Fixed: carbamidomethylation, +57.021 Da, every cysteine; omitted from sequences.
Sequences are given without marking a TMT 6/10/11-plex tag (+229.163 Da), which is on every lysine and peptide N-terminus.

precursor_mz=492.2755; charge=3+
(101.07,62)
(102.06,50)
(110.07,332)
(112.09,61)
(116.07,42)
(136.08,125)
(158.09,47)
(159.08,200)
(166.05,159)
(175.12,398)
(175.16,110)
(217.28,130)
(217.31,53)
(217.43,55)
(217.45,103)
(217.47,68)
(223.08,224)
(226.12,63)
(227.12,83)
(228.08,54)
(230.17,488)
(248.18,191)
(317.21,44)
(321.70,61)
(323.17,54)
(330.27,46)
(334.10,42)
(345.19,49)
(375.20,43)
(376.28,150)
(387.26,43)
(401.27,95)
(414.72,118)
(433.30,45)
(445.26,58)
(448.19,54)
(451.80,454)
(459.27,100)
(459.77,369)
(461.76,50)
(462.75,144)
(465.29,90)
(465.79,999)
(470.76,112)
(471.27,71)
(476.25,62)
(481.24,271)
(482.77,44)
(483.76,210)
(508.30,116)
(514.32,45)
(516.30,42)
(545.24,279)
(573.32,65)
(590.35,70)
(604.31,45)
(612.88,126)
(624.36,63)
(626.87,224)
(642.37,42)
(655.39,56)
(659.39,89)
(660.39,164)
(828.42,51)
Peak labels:
y1	166.05
y2	223.08
y4	448.19
y5	545.24
b1	317.21
b2	445.26
b3	573.32
b4^2	465.79
b5^2	514.32
b7^2	626.87
b8^2	655.39
y1-CH4SO	102.06
y2-CH4SO	159.08
y3-NH3	334.10
y5-CH4SO	481.24
internal PPQ	323.17
imm. Q	101.07
intact tag	230.17
Possible sequences:
1. SQQKPPQGM[Oxidation] (almost certain)
Mods: oxidation on M9
Monoisotopic mass: 1473.8015 Da
Error: +2.1 ppm
Intensity explained: 40%
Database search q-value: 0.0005
From protein: Phosphoacetylglucosamine mutase (Pgm3, A6I1U8)
Position in protein: 256-264
Organism: Rattus norvegicus
Specificity: one end was not made by the enzyme

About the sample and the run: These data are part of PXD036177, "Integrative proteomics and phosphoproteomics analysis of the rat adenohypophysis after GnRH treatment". The sample derives from Rattus norvegicus. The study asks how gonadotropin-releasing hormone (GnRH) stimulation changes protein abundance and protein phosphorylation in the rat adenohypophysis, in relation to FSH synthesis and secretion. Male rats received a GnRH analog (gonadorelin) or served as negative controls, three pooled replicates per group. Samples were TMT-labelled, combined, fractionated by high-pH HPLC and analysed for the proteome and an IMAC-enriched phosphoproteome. Experimental condition: material: adenohypophysis; multiplexed conditions: negative control and GnRH (gonadorelin) treated. Digestion of the proteins employed trypsin. Acquired on Q Exactive HF with HCD.